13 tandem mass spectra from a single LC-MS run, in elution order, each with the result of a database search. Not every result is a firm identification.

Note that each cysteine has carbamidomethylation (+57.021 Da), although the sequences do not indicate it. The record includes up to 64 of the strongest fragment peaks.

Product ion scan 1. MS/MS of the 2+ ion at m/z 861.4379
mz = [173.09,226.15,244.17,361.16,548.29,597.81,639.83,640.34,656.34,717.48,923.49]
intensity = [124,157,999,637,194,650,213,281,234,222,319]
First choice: EAPIHYSNISHIDPK via the M+1 peak, 0.30 or EAPIHYSN(+0.98)ISHIDPK, 0.30
Peaks accounted for (first sequence): y2 at 244.17 | y8 at 923.49 | b5 at 548.29 | y2-H2O at 226.15 | a2 at 173.09

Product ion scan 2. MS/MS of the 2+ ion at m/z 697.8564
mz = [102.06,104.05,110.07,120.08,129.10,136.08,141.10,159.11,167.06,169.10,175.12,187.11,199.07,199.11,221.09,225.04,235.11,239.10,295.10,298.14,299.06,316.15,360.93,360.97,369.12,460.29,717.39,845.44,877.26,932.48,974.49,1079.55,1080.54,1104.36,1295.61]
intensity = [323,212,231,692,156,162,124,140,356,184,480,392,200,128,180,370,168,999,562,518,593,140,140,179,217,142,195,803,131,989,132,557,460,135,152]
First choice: VSEFSGANE(+14.02)ATLR, 0.85
Precursor error: +10.4 ppm
Intensity explained: 51%
Source protein: Thioredoxin-3 (trxC, P29447)
Location: 85-97
Order not fixed by the main ion series: G6-A7, N8-E9, A10-L12
Peaks accounted for: y9 at 932.48 | y8 at 845.44 | Imm-F at 120.08 | y10 at 1079.55 | b3-H2O at 298.14 | y1 at 175.12 | b2 at 187.11 | Imm-E at 102.06 | y6 at 717.39 | b2-H2O at 169.10 | int(FS) at 235.11 | y12 at 1295.61 | y4 at 460.29 | a2 at 159.11 | b3 at 316.15

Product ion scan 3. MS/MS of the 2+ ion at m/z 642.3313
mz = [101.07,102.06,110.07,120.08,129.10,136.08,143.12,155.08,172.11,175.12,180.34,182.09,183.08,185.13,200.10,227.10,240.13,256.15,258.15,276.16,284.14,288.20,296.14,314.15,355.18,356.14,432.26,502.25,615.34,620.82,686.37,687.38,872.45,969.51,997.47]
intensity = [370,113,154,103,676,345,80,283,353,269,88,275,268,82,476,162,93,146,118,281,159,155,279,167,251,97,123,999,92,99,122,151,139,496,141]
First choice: QANPWALPEEK via the M+1 peak, 0.99
Intensity explained: 75%
Source protein: Calcium load-activated calcium channel homolog (tmco1, Q54TU8)
Location: 173-183
Order not fixed by the main ion series: Q1-A2, P8-E9, E10-K11
Peaks accounted for: y4 at 502.25 | y1-H2O at 129.10 | y8 at 969.51 | b2 at 200.10 | a1 at 101.07 | a2 at 172.11 | y2 at 276.16 | b3-H2O at 296.14 | b2-H2O at 182.09 | b2-NH3 at 183.08 | int(PWA) at 355.18 | b3 at 314.15 | int(PE) at 227.10 | int(PW) at 284.14 | int(PW-CO) at 256.15 | y7 at 872.45 | y6 at 686.37 | y2-H2O at 258.15 | Imm-E at 102.06 | int(PEE) at 356.14 | y5 at 615.34 | int(AL) at 185.13

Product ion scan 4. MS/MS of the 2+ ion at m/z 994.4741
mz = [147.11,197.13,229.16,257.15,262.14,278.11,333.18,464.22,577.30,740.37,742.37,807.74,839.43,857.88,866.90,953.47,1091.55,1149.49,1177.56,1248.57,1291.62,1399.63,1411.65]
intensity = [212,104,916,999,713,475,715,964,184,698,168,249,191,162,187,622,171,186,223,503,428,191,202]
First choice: LE(+14.02)YNYNSHNVYIMADK, 0.90
Precursor error: +9.6 ppm
Intensity explained: 89%
Source protein: Green fluorescent protein (GFP, P42212)
Location: 141-156
Order not fixed by the main ion series: L1-E2, Y3-Y5, S7-H8
Peaks accounted for: b2 at 257.15 | y4 at 464.22 | a2 at 229.16 | y3 at 333.18 | y2 at 262.14 | y6 at 740.37 | y8 at 953.47 | b10 at 1248.57 | int(YN) at 278.11 | y11 at 1291.62 | y10 at 1177.56 | y1 at 147.11 | b11 at 1411.65 | y7 at 839.43 | b9 at 1149.49 | y5 at 577.30 | y14-NH3(2+) at 857.88

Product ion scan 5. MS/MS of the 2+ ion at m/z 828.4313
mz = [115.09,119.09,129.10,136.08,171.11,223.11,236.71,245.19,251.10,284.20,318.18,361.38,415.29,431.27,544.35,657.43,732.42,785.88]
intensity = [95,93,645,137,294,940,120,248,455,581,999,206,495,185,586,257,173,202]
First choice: SYANSNM(+15.99)TIILIGNK via the M+1 peak, 0.50 or SYAN(+0.98)SNM(+15.99)TIILIGNK, 0.25 or SYANSN(+0.98)M(+15.99)TIILIGNK, 0.15
Source protein: Ras-related protein Rab-2A (rab2A, P36409)
Location: 105-119
Peaks accounted for (first sequence): y3 at 318.18 | a2 at 223.11 | y1-H2O at 129.10 | y5 at 544.35 | int(LIG) at 284.20 | b2 at 251.10 | int(IG) at 171.11 | y6 at 657.43 | y4 at 431.27 | Imm-Y at 136.08

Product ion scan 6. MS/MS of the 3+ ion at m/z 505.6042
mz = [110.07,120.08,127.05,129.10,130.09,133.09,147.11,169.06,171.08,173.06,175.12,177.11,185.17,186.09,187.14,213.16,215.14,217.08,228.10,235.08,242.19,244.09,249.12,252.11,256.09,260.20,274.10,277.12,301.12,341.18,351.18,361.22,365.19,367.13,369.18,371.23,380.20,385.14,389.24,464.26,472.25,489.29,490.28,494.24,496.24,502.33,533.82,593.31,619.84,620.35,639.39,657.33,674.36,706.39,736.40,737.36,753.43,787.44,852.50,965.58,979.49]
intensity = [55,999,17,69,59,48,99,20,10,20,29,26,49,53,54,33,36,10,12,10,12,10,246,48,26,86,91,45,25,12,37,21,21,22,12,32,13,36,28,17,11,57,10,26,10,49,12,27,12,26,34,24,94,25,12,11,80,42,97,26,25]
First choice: FEGDTLVNHIELK, 0.75
Peaks accounted for: Imm-F at 120.08 | a2 at 249.12 | y1 at 147.11 | y7 at 852.50 | int(GDT) at 274.10 | y2 at 260.20 | y6 at 753.43 | y1-H2O at 129.10 | y1-NH3 at 130.09 | Imm-H at 110.07 | int(TL-CO) at 187.14 | y4 at 502.33 | int(LV-CO) at 185.17 | int(NH) at 252.11 | b2 at 277.12 | int(VNH) at 351.18 | int(TL) at 215.14 | y5 at 639.39 | int(LV) at 213.16 | y3-H2O at 371.23 | y3 at 389.24 | int(GDT-H2O) at 256.09 | int(NHIE) at 494.24 | y8 at 965.58 | int(NHI) at 365.19 | int(GD) at 173.06 | int(LVNH) at 464.26 | int(HIE) at 380.20 | y2-H2O at 242.19 | y9(2+) at 533.82 | y6-NH3 at 736.40 | y11(2+) at 619.84 | int(DT) at 217.08

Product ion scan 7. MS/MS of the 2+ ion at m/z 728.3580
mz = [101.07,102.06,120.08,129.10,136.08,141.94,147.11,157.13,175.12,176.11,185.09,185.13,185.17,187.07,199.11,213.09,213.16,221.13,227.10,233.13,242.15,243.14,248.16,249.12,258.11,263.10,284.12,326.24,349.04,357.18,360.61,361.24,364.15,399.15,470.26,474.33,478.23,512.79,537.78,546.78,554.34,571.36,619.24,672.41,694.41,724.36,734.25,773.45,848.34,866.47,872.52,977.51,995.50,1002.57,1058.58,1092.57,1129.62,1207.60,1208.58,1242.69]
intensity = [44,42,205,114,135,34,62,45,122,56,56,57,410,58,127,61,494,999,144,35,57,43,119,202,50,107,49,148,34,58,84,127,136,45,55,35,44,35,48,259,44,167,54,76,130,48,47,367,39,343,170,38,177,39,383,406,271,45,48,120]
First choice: TFDPEGN(+0.98)GYILTK, 0.98
Precursor error: +5.8 ppm
Intensity explained: 54%
Source protein: Myosin regulatory light chain (mlcR, P13833)
Location: 104-116
Order not fixed by the main ion series: T1-F2, G6-N7, G8-Y9
Peaks accounted for: a2 at 221.13 | y10 at 1092.57 | y8 at 866.47 | y10(2+) at 546.78 | Imm-F at 120.08 | b2 at 249.12 | y9 at 995.50 | int(PE) at 227.10 | b3 at 364.15 | Imm-Y at 136.08 | y6 at 694.41 | int(PE-CO) at 199.11 | y3 at 361.24 | y2 at 248.16 | y1-H2O at 129.10 | int(FD) at 263.10 | y1 at 147.11 | int(DP) at 213.09 | int(EG) at 187.07 | int(DP-CO) at 185.09 | int(PEGN(+0.98)GY) at 619.24 | int(PEG) at 284.12 | y10-H2O(2+) at 537.78 | y11 at 1207.60 | int(DPEG) at 399.15 | Imm-E at 102.06 | y9-H2O at 977.51 | y4 at 474.33

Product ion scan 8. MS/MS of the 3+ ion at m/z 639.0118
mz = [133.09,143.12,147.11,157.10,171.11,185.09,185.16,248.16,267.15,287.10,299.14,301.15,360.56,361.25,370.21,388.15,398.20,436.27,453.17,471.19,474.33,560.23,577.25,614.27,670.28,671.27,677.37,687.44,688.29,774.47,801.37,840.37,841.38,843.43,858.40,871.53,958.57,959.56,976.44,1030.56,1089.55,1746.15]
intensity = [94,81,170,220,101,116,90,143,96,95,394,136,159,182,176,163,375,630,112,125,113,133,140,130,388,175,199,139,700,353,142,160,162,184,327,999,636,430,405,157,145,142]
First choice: TN(+0.98)GNTAQIGVSPSNVILTK, 0.85 or TNGN(+0.98)TAQIGVSPSNVILTK, 0.10
Precursor error: +4.0 ppm
Intensity explained: 72%
Source protein: Large ribosomal subunit protein uL24 (rpl26, Q54QM8)
Location: 89-107
Order not fixed by the main ion series: T1-N4, T5-A6, N14-V15
Peaks accounted for (first sequence): y8 at 871.53 | b7 at 688.29 | y9 at 958.57 | y8(2+) at 436.27 | int(PSN) at 299.14 | b7-H2O at 670.28 | int(PSNV) at 398.20 | y7 at 774.47 | b9 at 858.40 | int(GV) at 157.10 | y3 at 361.25 | int(AQIG) at 370.21 | b7-NH3 at 671.27 | y1 at 147.11 | b4 at 388.15 | y2 at 248.16 | b8 at 801.37 | y6 at 687.44 | int(TAQ) at 301.15 | b6 at 560.23 | b5-H2O at 471.19 | int(SP) at 185.09 | y4 at 474.33 | int(IG) at 171.11 | int(N(+0.98)GN) at 287.10 | int(IG-CO) at 143.12

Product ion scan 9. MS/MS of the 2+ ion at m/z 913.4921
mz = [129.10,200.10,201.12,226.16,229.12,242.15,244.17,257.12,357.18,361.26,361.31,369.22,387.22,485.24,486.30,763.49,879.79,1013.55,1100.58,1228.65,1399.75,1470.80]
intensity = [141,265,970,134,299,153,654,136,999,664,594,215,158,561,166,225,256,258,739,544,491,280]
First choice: DIQAGIQSGEIEVVE(+14.02)PK, 0.90
Precursor error: +12.4 ppm
Intensity explained: 69%
Source protein: Large ribosomal subunit protein uL11 (rpl12, Q54J50)
Location: 150-166
Order not fixed by the main ion series: D1-I2, A4-G5, G9-V13, P16-K17
Peaks accounted for: b3 at 357.18 | a2 at 201.12 | y10 at 1100.58 | y2 at 244.17 | b5 at 485.24 | y11 at 1228.65 | b2 at 229.12 | int(QA) at 200.10 | y9 at 1013.55 | y3-H2O at 369.22 | y4 at 486.30 | y3 at 387.22 | y1-H2O at 129.10 | y2-H2O at 226.16

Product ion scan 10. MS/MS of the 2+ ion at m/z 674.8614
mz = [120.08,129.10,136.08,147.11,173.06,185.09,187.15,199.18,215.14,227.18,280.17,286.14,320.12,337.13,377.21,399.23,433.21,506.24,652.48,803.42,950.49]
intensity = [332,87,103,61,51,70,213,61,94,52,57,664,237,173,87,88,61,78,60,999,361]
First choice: GDLLFPSIESE(+14.02)K, 0.80 or GDLLFPSIE(+14.02)SEK, 0.10
Source protein: Small ribosomal subunit protein eS27 (rps27, Q8T1V4)
Location: 6-17
Peaks accounted for (first sequence): y7 at 803.42 | b3 at 286.14 | y8 at 950.49 | Imm-F at 120.08 | b4 at 399.23 | y1-H2O at 129.10 | y3 at 377.21 | y4 at 506.24 | int(PS) at 185.09 | y1 at 147.11 | int(LL-CO) at 199.18 | int(LL) at 227.18 | b2 at 173.06

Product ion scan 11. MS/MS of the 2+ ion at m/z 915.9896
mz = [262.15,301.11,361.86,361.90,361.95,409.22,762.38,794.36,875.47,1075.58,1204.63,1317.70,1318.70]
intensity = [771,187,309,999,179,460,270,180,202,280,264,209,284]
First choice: VNGEILESLINQTSANK via the M+1 peak, 0.50 or VN(+0.98)GEILESLINQTSANK, 0.40
Source protein: Uncharacterized protein (DDB_G0284115, Q54Q32)
Location: 12-28
Peaks accounted for (first sequence): y12 13C at 1318.70 | y10 at 1075.58 | y7 at 762.38 | y11 at 1204.63 | y12 at 1317.70 | y8 at 875.47 | int(NGE) at 301.11

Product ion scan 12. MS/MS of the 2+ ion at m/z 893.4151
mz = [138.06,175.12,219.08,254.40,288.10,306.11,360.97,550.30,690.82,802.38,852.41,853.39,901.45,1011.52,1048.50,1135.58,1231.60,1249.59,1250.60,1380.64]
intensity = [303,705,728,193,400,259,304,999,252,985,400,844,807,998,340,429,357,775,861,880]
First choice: AM(+15.99)SVMNSFVHDIFDR via the M+1 peak, 0.99
Intensity explained: 68%
Source protein: Histone H2B.v3 (H2Bv3, Q54LP8)
Location: 84-98
Order not fixed by the main ion series: A1-M2, N6-F8, H10-D11, I12-D14
Peaks accounted for: y4 at 550.30 | y6 at 802.38 | y11 at 1380.64 | y10 13C at 1250.60 | y7 at 901.45 | y10 at 1249.59 | b2 at 219.08 | y1 at 175.12 | b3-H2O at 288.10 | y10-H2O at 1231.60 | b3 at 306.11 | y11(2+) at 690.82

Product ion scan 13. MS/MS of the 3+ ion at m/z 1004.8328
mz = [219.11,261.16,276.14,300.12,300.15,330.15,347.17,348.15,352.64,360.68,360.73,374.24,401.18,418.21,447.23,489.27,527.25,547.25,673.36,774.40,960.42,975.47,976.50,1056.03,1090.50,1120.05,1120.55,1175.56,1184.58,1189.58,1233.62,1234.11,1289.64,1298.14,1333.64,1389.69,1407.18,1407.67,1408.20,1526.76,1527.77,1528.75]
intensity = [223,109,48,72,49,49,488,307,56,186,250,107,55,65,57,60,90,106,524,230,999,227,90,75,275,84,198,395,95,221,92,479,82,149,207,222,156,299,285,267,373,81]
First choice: AQFAEVQEQLN(+0.98)QVHSLVDSNTPSDLNK, 0.60 or AQFAEVQEQ(+0.98)LNQVHSLVDSNTPSDLNK, 0.15 or AQFAEVQEQLNQ(+0.98)VHSLVDSNTPSDLNK, 0.15
Source protein: PH domain-containing protein DDB_G0275795 (DDB_G0275795, Q1ZXL0)
Location: 6-32
Peaks accounted for (first sequence): y6 at 673.36 | b3 at 347.17 | y21-NH3(2+) at 1175.56 | y14 13C at 1527.77 | int(FAE) at 348.15 | y25(2+) 13C at 1407.67 | y10 at 1090.50 | y14 at 1526.76 | y7 at 774.40 | y9 at 975.47 | int(FA) at 219.11 | y13 at 1389.69 | y11 at 1189.58 | y24(2+) at 1333.64 | b20(2+) 13C at 1120.55 | y25(2+) at 1407.18 | y23(2+) at 1298.14 | y2 at 261.16 | y3 at 374.24 | b5 at 547.25 | y22(2+) at 1233.62 | int(PSDLN) at 527.25 | b20(2+) at 1120.05 | y23-NH3(2+) at 1289.64 | int(PSD) at 300.12 | b4 at 418.21 | y4 at 489.27 | int(FAEV) at 447.23 | b4-NH3 at 401.18 | b3-NH3 at 330.15 | int(QF) at 276.14

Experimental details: The sample originates from Dictyostelium discoideum. Enzyme: trypsin. Peptides were fragmented with HCD and the spectra were recorded on Q Exactive.